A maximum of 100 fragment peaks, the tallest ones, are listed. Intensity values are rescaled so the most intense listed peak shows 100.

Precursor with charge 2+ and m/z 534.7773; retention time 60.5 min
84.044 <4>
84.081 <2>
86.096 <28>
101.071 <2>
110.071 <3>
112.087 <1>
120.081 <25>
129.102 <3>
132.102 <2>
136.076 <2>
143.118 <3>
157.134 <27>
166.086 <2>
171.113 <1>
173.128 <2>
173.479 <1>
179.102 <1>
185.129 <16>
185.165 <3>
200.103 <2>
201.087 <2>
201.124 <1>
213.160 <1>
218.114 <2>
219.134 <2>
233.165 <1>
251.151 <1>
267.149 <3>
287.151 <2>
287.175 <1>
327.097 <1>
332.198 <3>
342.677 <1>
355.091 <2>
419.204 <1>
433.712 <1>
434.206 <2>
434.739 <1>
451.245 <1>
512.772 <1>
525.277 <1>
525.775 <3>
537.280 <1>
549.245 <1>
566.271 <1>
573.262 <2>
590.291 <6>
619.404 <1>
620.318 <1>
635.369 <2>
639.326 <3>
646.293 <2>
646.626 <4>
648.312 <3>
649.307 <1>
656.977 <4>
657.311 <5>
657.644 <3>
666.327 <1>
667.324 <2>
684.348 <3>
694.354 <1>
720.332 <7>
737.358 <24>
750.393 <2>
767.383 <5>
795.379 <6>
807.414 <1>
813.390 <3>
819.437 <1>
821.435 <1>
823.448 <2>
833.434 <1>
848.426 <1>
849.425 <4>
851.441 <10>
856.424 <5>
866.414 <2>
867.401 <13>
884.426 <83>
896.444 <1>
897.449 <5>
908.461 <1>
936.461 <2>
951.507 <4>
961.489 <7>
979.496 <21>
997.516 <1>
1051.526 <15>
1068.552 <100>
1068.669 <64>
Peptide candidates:
1) ALFFRDTQA (confidence 99%)
Mods: none
Monoisotopic mass: 1067.5400 Da
Mass error: +0.0 ppm
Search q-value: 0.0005
Neutral mass: 1067.540 Da
Interpreted peaks: 84.044 -> immonium Q-NH3, 86.096 -> immonium L/I, 101.071 -> immonium Q, 112.087 -> immonium R-NH3, 120.081 -> immonium F, 157.134 -> a2+, 185.129 -> b2+, 200.103 -> y2-H2O+, 201.087 -> y2-NH3+, 218.114 -> y2+, 332.198 -> b3+, 419.204 -> FRD internal, 433.712 -> y7-H2O++, 434.206 -> y7-NH3++, 451.245 -> FFR internal, 525.775 -> precursor-H2O++, 566.271 -> FFRD internal, 573.262 -> y5-NH3+, 590.291 -> y5+, 635.369 -> b5+, 720.332 -> y6-NH3+, 737.358 -> y6+, 750.393 -> b6+, 823.448 -> a7+, 833.434 -> b7-H2O+, 851.441 -> b7+, 866.414 -> y7-H2O+, 867.401 -> y7-NH3+, 884.426 -> y7+, 951.507 -> a8+, 961.489 -> b8-H2O+, 979.496 -> b8+, 997.516 -> y8+, 1068.552 -> precursor+

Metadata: The sample originates from Homo sapiens. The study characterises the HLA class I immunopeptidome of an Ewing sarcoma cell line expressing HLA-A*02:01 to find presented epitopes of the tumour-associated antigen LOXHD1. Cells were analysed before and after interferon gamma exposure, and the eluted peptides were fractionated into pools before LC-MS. Note that the peptides were measured with no protease digestion. Spectra from Orbitrap Fusion.